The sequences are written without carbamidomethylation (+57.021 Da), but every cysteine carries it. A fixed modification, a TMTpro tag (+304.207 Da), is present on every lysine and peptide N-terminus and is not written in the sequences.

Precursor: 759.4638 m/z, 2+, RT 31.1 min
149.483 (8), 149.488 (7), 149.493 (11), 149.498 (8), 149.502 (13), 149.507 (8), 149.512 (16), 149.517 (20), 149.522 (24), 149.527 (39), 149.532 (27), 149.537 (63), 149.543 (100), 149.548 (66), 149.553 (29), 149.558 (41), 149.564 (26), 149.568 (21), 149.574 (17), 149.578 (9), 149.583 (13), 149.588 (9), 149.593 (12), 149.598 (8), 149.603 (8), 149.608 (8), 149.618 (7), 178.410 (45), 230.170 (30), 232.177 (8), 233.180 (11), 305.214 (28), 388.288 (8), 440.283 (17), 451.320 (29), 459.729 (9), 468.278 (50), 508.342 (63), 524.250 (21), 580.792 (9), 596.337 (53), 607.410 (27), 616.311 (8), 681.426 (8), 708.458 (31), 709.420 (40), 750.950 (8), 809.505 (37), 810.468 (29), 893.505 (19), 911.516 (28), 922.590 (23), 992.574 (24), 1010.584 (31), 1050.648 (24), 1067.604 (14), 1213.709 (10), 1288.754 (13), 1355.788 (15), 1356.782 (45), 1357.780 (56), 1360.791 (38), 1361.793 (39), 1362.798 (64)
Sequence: YQLTTVGK, probability 99%
PTMs: only the fixed ones
Formula: C57[13C]14H118N12[15N]4O19
Calculated monoisotopic mass: 1516.9110 Da
Precursor error: +1.3 ppm
Matched intensity: 36%
Bonds covered: 7 of 7
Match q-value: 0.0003
Source protein: Coatomer subunit alpha (COPA, P53621)
Position in protein: 1014-1021
Species: Homo sapiens
Precursor neutral mass: 1516.913 Da
Termini: one end was not made by the enzyme
Peaks accounted for:
y(1) 451.32
y(2) 508.34
y(3) 607.41
y(4) 708.46
y(5) 809.51
y(6) 922.59
y(7) 1050.65
b(1) 468.28
b(2) 596.34
b(3) 709.42
b(4) 810.47
b(5) 911.52
b(6) 1010.58
b(7) 1067.60
b(5)-H2O 893.51
b(6)-H2O 992.57
a(1) 440.28
a(3) 681.43
precursor-NH3(2+) 750.95
whole tag 305.21

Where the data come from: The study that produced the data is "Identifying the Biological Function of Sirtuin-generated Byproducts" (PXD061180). This sample is of Homo sapiens origin. Conditions of this sample: strain: HCT116; material: cell lysate; extract: soluble fraction after 48-58 °C heat gradient; multiplexed treatments: water control, O-acetyl-ADP-ribose, ADP-ribose, nicotinamide, NAD, AMP (1 mM each). The peptides result from digestion with trypsin. Precursors were fragmented using HCD; instrument: Orbitrap Fusion Lumos.